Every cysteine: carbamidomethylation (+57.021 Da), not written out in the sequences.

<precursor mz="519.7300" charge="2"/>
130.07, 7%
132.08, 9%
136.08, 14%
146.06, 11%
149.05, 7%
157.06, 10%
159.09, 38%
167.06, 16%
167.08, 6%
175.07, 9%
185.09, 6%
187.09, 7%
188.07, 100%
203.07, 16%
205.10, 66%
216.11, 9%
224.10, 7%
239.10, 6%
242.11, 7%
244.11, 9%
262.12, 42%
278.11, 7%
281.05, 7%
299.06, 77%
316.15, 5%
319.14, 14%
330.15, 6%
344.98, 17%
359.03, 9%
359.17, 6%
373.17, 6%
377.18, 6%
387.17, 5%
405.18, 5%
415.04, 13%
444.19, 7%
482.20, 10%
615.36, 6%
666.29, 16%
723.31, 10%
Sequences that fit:
#1 SDLGPSYGGW (0.90)
Mods: none
Theoretical neutral mass: 1037.4454 Da
Backbone bonds with an ion: 7 of 9
Protein: Protein-glutamine gamma-glutamyltransferase E (TGM3, Q08188)
Organism: Homo sapiens
Measured neutral mass: 1037.445 Da
Order taken from the database: S1-D2, P5-S6
Peak assignments: 205.10 = y1+, 262.12 = y2+, 159.09 = W immonium, 203.07 = b2+, 666.29 = y6+, 319.14 = y3+, 136.08 = Y immonium, 482.20 = y4+, 723.31 = y7+, 244.11 = y2-H2O+, 175.07 = a2+, 224.10 = internal GPS-H2O, 187.09 = y1-H2O+, 242.11 = internal GPS, 278.11 = internal YGG, 373.17 = b4+, 405.18 = internal GPSY, 316.15 = b3+

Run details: This one is from Homo sapiens. MS/MS fragmentation: HCD.